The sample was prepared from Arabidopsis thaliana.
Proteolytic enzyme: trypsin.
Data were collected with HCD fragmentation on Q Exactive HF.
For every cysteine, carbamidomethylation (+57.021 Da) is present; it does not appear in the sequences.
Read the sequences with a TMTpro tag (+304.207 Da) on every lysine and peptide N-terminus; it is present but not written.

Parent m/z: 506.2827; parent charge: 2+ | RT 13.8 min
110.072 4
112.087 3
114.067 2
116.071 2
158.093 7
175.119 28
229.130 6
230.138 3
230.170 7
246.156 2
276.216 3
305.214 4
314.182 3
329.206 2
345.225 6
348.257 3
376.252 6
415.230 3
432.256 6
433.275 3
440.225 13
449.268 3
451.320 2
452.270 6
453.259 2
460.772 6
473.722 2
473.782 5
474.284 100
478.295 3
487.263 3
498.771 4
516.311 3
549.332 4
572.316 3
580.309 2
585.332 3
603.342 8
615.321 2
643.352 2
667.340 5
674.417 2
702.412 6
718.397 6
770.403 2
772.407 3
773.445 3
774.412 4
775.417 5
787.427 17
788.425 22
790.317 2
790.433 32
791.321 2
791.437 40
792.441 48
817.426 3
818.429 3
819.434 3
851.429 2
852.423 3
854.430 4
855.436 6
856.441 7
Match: AGM(ox)SVAR, 99%
Mods: oxidation on M3
Calculated mass: 1010.5504 Da
Error: +0.5 ppm
Intensity explained: 41%
Bonds covered: 6 of 6
Precursor neutral mass: 1010.551 Da
Interpreted peaks:
474.284 → precursor-CH4SO(2+)
175.119 → y1
603.342 → b4-CH4SO
158.093 → y1-NH3
432.256 → y4
345.225 → y3
376.252 → b1
229.130 → y2-NH3
702.412 → b5-CH4SO
667.340 → b4
305.214 → whole tag
415.230 → y4-NH3
112.087 → imm R-NH3
819.434 → b6-H2O
348.257 → a1
773.445 → b6-CH4SO
433.275 → b2
572.316 → y6-CH4SO
516.311 → b3-CH4SO
580.309 → b3
246.156 → y2